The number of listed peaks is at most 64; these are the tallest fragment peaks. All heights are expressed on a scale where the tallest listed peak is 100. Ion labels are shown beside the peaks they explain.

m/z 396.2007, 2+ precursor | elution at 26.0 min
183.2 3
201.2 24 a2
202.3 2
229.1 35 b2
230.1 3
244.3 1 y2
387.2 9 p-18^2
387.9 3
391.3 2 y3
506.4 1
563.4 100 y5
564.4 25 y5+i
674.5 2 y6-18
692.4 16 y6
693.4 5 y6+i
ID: VEGDFPK
How sure: high
Precursor mass error: +0.9 ppm | Intensity explained: 95% | Bond coverage: 4 of 6 | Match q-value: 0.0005

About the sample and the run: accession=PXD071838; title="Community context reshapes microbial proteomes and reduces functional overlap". Enzyme used for proteolysis: trypsin. Peptide fragmentation: CID. MS2 resolution: low (0.5 m/z tolerance).